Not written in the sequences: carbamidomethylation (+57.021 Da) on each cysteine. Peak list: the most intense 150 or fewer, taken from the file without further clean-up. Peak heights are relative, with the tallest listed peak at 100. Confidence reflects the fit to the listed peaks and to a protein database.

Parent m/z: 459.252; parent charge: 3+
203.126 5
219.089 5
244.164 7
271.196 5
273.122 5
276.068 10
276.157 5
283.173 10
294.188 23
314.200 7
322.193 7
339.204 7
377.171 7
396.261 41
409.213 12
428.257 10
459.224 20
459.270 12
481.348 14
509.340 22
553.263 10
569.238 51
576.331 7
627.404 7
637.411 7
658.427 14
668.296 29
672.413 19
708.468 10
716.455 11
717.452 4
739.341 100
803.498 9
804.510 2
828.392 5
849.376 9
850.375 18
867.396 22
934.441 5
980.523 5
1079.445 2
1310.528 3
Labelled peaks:
409.213,y3 +DFK
569.238,y4 +C
668.296,y5 +V
739.341,y6 +A
867.396,y7 +Q
396.261,b4
509.340,b5 +I
637.411,b6 +Q
849.376,y7-H2O
850.375,y7-NH3
481.348,a5
339.204,PIQ internal
Ranking:
1. GKLPIQAVCDFK: near certain
Modified residues: only the fixed ones
Elemental formula: C62H102N16O17S
Intensity explained: 57%
Backbone bonds with an ion: 6 of 11
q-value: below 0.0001

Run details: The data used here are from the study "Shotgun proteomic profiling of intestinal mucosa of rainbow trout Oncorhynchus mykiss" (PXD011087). The material is from Oncorhynchus mykiss. Protease used: trypsin. The data come from TripleTOF 5600.